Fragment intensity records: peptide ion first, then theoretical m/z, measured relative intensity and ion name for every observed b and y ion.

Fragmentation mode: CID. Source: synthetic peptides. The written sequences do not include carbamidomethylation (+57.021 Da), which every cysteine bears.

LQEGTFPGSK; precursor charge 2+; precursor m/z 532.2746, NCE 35
242.150   300 b2 | 291.166   10 y3 | 371.193   120 b3 | 388.219   160 y4 | 428.214   10 b4
475.733   100 y9 2+ | 636.335   30 y6 | 676.330   50 b6 | 693.357   300 y7 | 822.399   999 y8

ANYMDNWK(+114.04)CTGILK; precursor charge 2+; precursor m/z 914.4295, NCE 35
260.197   60 y2 | 349.151   230 b3 | 373.281   60 y3 | 430.302   200 y4 | 467.263   10 y7 2+
480.191   70 b4 | 531.350   220 y5 | 560.303   50 y8 2+ | 595.218   120 b5 | 617.324   70 y9 2+
649.258   30 b9 2+ | 674.838   160 y10 2+ | 691.381   999 y6 | 699.782   10 b10 2+ | 709.261   120 b6
728.293   50 b11 2+ | 740.358   509 y11 2+ | 784.835   90 b12 2+ | 821.889   969 y12 2+ | 841.377   90 b13 2+
878.911   529 y13 2+ | 895.340   340 b7 | 933.519   779 y7 | 1119.598   539 y8 | 1137.478   250 b8
1233.641   579 y9 | 1297.509   120 b9 | 1348.668   669 y10 | 1398.557   100 b10 | 1455.578   60 b11
1479.708   270 y11 | 1568.662   340 b12 | 1642.772   40 y12 | 1681.746   150 b13

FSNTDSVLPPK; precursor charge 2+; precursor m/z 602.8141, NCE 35
235.108   40 b2 | 244.166   80 y2 | 341.218   999 y3 | 428.742   10 y8 2+ | 450.198   50 b4
454.302   90 y4 | 485.764   80 y9 2+ | 553.371   40 y5 | 565.225   60 b5 | 640.403   80 y6
751.326   30 b7 | 755.430   110 y7 | 856.477   80 y8 | 864.410   420 b8 | 961.463   30 b9
970.520   190 y9 | 1057.552   40 y10 | 1058.515   20 b10

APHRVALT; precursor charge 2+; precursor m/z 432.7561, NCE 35
169.097   20 b2 | 233.150   30 y2 | 306.156   10 b3 | 316.685   60 b6 2+ | 348.711   999 y6 2+
373.227   380 b7 2+ | 397.238   80 y7 2+ | 403.255   10 y4 | 462.257   10 b4 | 559.356   30 y5
561.326   20 b5 | 632.363   60 b6 | 696.415   60 y6 | 745.447   30 b7

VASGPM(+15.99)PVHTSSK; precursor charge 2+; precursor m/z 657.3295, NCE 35
234.145   20 y2 | 321.177   50 y3 | 422.225   110 y4 | 497.245   100 b10 2+ | 500.250   270 y9 2+
528.761   330 y10 2+ | 540.761   190 b11 2+ | 559.254   200 b6 | 572.277   999 y11 2+ | 584.277   20 b12 2+
607.795   210 y12 2+ | 658.352   10 y6 | 755.405   470 y7 | 892.435   100 b9 | 902.440   10 y8
993.482   70 b10 | 999.493   140 y9 | 1056.514   60 y10 | 1080.514   50 b11 | 1143.546   50 y11
1167.546   30 b12 | 1214.583   10 y12